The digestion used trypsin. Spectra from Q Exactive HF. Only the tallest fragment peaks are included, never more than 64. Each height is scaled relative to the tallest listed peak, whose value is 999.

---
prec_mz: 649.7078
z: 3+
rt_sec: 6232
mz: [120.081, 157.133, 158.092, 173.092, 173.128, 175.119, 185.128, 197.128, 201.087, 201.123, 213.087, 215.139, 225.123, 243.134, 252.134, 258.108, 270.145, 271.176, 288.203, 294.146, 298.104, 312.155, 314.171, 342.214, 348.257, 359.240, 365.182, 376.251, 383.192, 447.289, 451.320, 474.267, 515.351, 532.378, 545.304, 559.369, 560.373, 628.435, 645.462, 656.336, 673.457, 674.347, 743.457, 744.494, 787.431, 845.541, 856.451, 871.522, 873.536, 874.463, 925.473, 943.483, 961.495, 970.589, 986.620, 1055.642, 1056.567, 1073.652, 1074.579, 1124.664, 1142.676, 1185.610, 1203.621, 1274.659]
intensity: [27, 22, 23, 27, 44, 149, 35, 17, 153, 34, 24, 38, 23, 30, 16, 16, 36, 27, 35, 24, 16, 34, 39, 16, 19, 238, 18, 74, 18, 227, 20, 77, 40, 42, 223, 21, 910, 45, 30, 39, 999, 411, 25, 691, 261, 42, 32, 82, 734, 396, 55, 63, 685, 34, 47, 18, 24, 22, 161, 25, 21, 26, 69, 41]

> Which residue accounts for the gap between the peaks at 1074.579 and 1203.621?
With a residue mass of 129.043, glutamate (E) matches the gap of 129.042.

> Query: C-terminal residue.
Arginine (R)

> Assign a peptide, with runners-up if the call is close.
[TMTpro]-AALLAELSSLEADALR - 99%

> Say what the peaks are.
157.133: int AL-CO; 158.092: y(1)-NH3; 173.092: int AE-CO; 173.128: int LS-CO; 175.119: y(1); 185.128: int AL; 201.087: int AE; 201.123: int LS; 215.139: int EL-CO; 225.123: int EL-H2O; 243.134: int EL; 258.108: int ADA; 271.176: y(2)-NH3; 288.203: y(2); 314.171: int LAE; 342.214: y(3)-NH3; 348.257: a(1); 359.240: y(3); 376.251: b(1); 447.289: b(2); 474.267: y(4); 532.378: a(3); 545.304: y(5); 560.373: b(3); 645.462: a(4); 656.336: y(6)-H2O; 673.457: b(4); 674.347: y(6); 744.494: b(5); 787.431: y(7); 845.541: a(6); 856.451: y(8)-H2O; 873.536: b(6); 874.463: y(8); 943.483: y(9)-H2O; 961.495: y(9); 986.620: b(7); 1055.642: b(8)-H2O; 1056.567: y(10)-H2O; 1073.652: b(8); 1074.579: y(10); 1142.676: b(9)-H2O; 1185.610: y(11)-H2O; 1203.621: y(11); 1274.659: y(12)

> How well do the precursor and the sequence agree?
The calculated m/z is 649.7076, so the error is +0.3 ppm.

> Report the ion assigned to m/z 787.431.
m/z 787.431 is identified as y(7), representing the last 7 residues (LEADALR), charge 1+.

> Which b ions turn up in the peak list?
b1, b2, b3, b4, b5, b6, b7 and b8.